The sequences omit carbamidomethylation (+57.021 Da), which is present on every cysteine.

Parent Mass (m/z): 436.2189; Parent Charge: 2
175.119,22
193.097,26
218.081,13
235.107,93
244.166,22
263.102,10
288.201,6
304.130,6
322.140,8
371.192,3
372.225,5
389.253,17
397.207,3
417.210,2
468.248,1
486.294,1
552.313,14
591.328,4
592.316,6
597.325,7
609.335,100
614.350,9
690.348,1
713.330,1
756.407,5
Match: DFYTGLR
Match confidence: fairly high
Modified residues: none | Molecular formula: C40H58N10O12 | Calculated mass: 870.4236 Da | Bonds covered: 4 of 6 | Source protein: Active breakpoint cluster region-related protein (LOC106577639, A0A1S3N7L4) | Taxon: Salmo salar | Residues whose order the peaks leave open: Y3-G5
Explained peaks: 175.119 y1+; 235.107 a2+; 263.102 b2+; 288.201 y2+; 304.130 int. YTG-H2O; 322.140 int. YTG; 591.328 y5-H2O+; 609.335 y5+; 756.407 y6+

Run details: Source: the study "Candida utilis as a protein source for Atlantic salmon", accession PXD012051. Organism: Salmo salar. Sample details: material: blood plasma. Proteolysis: trypsin. The data come from Q Exactive.